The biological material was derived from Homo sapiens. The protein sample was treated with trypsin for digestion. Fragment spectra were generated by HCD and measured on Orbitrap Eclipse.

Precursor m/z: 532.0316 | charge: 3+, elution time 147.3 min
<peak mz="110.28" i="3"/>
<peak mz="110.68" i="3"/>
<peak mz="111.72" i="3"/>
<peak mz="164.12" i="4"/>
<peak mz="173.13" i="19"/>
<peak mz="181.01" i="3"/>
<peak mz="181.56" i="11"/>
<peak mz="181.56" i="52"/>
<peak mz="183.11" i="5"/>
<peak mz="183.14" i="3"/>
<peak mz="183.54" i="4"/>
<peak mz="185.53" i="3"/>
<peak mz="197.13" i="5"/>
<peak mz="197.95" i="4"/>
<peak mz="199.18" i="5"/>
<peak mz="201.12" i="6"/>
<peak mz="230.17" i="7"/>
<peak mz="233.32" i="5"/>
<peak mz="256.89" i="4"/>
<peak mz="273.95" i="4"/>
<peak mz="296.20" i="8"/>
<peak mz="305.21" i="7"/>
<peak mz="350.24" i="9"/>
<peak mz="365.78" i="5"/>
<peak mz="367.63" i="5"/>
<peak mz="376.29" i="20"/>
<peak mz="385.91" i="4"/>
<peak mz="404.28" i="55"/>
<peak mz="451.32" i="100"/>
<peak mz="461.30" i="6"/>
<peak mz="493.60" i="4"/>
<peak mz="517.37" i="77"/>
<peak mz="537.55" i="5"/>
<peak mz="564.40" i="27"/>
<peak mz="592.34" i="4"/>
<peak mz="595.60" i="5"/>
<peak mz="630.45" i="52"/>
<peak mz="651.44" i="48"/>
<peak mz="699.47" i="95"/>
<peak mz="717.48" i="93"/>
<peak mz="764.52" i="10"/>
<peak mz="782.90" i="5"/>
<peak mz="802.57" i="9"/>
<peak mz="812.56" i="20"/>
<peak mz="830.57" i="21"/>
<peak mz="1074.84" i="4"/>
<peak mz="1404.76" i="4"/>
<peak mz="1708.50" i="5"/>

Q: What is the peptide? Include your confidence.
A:
1. [TMTpro]-VLLSLLSIK[TMTpro] (confident)

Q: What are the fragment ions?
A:
  451.32 y1
  699.47 b4-H2O
  717.48 b4
  517.37 b2
  404.28 b1
  630.45 b3
  651.44 y3
  564.40 y2
  830.57 b5
  376.29 a1
  812.56 b5-H2O
  173.13 int(LS-CO)
  764.52 y4
  802.57 a5
  305.21 intact tag
  201.12 int(LS)
  183.11 int(LS-H2O)

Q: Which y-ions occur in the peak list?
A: y1, y2, y3 and y4.

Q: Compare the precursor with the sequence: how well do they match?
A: With a calculated m/z of 532.0315, the error comes to +0.2 ppm.

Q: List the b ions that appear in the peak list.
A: b1, b2, b3, b4 and b5.

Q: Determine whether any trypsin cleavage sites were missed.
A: No site was missed.